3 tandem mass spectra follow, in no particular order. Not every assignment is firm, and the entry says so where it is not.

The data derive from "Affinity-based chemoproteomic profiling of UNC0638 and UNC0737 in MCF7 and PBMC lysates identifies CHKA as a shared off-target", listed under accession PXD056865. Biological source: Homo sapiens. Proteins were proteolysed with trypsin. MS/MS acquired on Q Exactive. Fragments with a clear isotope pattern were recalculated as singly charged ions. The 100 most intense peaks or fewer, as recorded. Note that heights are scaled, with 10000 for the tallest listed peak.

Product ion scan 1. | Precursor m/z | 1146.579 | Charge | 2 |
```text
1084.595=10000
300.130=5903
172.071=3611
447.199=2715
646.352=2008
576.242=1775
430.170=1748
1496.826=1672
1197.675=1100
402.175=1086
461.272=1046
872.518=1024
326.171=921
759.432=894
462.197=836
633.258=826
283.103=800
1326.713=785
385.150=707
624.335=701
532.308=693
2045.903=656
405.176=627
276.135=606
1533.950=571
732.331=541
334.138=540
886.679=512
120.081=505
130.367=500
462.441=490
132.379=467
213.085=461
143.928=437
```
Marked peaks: 120.081 [imm. F]; 172.071 [b1]; 213.085 [internal PD]; 276.135 [internal QF]; 283.103 [b2-NH3]; 300.130 [b2]; 326.171 [internal IPD]; 334.138 [internal FEG]; 405.176 [internal QFE]; 430.170 [b3-NH3]; 447.199 [b3]; 461.272 [y4]; 462.197 [internal QFEG]; 532.308 [y5]; 576.242 [b4]; 624.335 [internal PDILNA]; 633.258 [b5]; 646.352 [y6]; 759.432 [y7]; 872.518 [y8]; 1084.595 [y10]; 1197.675 [y11]; 1326.713 [y12]; 1496.826 [y14]
Sequence: [Carbamyl]-QQFEGYGLEIPDILNASNLK (highly likely, 90%)
From protein: Translation machinery-associated protein 16 (TMA16, Q96EY4)
Residues: 122-141
Precursor neutral mass: 2291.143 Da
Order not fixed by the main ion series: G7-L8, P11-D12, S17-K20

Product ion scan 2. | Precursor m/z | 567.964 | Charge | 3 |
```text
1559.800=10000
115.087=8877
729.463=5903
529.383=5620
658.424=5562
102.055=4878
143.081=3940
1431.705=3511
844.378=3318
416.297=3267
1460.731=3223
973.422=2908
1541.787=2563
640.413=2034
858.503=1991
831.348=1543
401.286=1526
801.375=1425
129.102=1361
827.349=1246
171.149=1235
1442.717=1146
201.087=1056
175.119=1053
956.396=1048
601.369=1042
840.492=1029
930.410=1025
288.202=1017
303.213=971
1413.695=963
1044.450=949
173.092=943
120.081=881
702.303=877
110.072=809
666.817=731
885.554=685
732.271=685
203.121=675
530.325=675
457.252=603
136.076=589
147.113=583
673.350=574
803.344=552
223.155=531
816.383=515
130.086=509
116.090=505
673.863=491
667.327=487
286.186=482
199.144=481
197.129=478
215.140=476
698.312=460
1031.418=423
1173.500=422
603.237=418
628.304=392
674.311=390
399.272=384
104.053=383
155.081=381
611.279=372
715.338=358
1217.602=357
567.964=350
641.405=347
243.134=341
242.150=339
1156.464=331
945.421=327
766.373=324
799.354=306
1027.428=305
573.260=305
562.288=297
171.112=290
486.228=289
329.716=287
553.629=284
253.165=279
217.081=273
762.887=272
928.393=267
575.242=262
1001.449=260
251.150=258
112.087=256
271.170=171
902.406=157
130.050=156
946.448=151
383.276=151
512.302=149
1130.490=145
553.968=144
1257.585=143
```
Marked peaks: 102.055 [imm. E]; 112.087 [imm. R-NH3]; 115.087 [a1]; 116.090 [a1 M+1]; 129.102 [y1-H2O]; 130.086 [y1-NH3]; 143.081 [b1]; 147.113 [y1]; 173.092 [internal EA-CO]; 201.087 [internal EA]; 215.140 [internal EI-CO]; 217.081 [internal SE]; 242.150 [b2]; 243.134 [internal EI]; 286.186 [y2-NH3]; 303.213 [y2]; 329.716 [y5++]; 383.276 [internal IIR]; 399.272 [y3-NH3]; 416.297 [y3]; 486.228 [internal VDRD]; 529.383 [y4]; 562.288 [precursor-NH3+++]; 567.964 [precursor+++]; 611.279 [b5-NH3]; 628.304 [b5]; 640.413 [y5-H2O]; 658.424 [y5]; 673.350 [y11++]; 698.312 [b6-NH3]; 715.338 [b6]; 729.463 [y6]; 816.383 [a7]; 827.349 [b7-NH3]; 840.492 [y7-H2O]; 844.378 [b7]; 858.503 [y7]; 945.421 [a8]; 956.396 [b8-NH3]; 973.422 [b8]; 1027.428 [b9-NH3]; 1044.450 [b9]; 1156.464 [b10-NH3]; 1173.500 [b10]; 1442.717 [y12-H2O]; 1460.731 [y12]; 1541.787 [y13-H2O]; 1559.800 [y13]
Sequence: [Carbamyl]-VVDRDSEEAEIIRK (highly likely, 85%)
From protein: Poly [ADP-ribose] polymerase 1 (PARP1, P09874)
Residues: 803-816
Precursor neutral mass: 1700.870 Da
Order not fixed by the main ion series: R4-D5

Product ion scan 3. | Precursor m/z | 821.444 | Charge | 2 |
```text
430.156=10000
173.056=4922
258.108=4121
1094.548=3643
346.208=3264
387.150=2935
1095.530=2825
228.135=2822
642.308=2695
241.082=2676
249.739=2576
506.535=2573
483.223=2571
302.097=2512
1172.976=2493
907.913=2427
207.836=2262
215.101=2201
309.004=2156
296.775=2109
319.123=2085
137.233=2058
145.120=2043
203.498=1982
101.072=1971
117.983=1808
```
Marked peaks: 101.072 [imm. Q]; 173.056 [b1]; 302.097 [b2]; 346.208 [y3]; 430.156 [b3]; 642.308 [b5]
Sequence: [Carbamyl]-EEQIVQLLNSVQAK (about even, 40%)
Precursor neutral mass: 1640.873 Da